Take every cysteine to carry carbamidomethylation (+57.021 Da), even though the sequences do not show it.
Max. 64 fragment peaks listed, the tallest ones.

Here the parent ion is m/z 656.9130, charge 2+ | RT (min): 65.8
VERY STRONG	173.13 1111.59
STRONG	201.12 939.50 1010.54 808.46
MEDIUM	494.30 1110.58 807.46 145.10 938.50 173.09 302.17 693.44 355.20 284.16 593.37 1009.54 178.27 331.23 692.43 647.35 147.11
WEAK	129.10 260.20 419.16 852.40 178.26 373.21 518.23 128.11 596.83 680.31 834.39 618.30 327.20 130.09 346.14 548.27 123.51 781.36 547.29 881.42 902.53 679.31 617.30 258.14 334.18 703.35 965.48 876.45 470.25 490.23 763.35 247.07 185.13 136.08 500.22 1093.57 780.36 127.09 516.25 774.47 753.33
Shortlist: {"LALIQLQISSVK": "90%"}
Elemental formula: C60H109N15O17; Share of listed intensity explained: 3%; Cleavages seen: 4 of 11; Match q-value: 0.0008; From protein: Omega-amidase NIT2 (A0A2I3M134); Residues: 6-17; Residues the ladder does not order: L1-A2, L6-V11
Peaks accounted for:
y1-H2O: 129.10
y1-NH3: 130.09
y1: 147.11
b2: 185.13
y7: 774.47
y8: 902.53
Likely also present: TVTAMDVVYALK [z=2] - b2 201.12, y2 260.20, b3 302.17, y3 331.23, b4 373.21, y4 494.30, y5 593.37, y6 692.43, y7 807.46, y8 938.50, y9 1009.54, y10 1110.58

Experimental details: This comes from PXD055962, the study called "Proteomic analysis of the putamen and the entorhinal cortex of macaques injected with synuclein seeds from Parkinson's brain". Experimental condition: organism: Papio (baboon). Peptides were produced with trypsin as the protease. Fragmentation: HCD; instrument: Orbitrap Fusion Lumos.